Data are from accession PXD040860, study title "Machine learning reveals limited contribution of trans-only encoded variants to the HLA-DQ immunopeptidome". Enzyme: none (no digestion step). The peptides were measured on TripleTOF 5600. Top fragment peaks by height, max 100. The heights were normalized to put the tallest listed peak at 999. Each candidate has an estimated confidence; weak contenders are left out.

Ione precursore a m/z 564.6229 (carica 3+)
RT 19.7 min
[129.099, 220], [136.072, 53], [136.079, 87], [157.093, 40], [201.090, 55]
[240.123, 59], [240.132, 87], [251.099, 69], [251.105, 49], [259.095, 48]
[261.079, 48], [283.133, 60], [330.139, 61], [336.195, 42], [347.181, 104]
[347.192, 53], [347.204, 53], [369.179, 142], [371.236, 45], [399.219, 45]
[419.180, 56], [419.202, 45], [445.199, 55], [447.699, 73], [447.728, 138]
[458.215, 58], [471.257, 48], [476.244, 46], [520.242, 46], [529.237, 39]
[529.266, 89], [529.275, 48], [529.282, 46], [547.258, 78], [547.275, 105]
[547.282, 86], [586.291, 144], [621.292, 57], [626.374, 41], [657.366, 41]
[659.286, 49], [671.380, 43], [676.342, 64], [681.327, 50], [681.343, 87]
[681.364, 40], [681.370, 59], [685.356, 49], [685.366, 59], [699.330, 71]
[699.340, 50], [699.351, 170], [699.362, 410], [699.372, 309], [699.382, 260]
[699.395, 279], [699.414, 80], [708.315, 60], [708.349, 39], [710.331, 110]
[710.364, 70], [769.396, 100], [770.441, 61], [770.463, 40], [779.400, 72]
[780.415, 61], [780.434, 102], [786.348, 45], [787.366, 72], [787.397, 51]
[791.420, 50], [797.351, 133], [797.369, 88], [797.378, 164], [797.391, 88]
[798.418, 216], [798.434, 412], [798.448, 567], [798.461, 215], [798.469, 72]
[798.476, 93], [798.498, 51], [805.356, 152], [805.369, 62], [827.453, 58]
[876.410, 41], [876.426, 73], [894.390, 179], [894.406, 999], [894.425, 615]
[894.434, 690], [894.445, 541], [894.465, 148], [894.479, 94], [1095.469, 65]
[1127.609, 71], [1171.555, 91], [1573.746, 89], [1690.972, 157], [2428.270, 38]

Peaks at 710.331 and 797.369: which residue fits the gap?
That is a gap of 87.038, so it matches serine (S) (residue mass 87.032).

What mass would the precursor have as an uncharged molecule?
M = (m/z − 1.00728) × 3 = 1690.847 Da.

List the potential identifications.
DGKLDGLVPSYAEKEA, 0.99

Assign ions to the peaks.
- 136.079: Imm-Y
- 201.090: y2-H2O
- 283.133: b3-H2O
- 347.192: y3
- 447.728: y8++
- 458.215: y4-H2O
- 476.244: y4
- 529.266: b5
- 547.275: y5
- 586.291: b6
- 671.380: a7
- 676.342: internal PSYAEK
- 681.364: b7-H2O
- 699.372: b7
- 710.331: y6
- 770.441: a8
- 780.415: y15-NH3++
- 780.434: b8-H2O
- 797.369: y7
- 798.434: b8
- 876.410: y8-H2O
- 894.425: y8
- 1127.609: b11-H2O

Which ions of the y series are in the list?
y3, y4, y5, y6, y7 and y8.

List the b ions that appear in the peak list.
b5, b6, b7 and b8.

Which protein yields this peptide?
Anthrax toxin receptor 2 (ANTXR2, P58335), residues 148 to 163.

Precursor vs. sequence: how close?
We calculate m/z 564.6211, so the error is +3.2 ppm.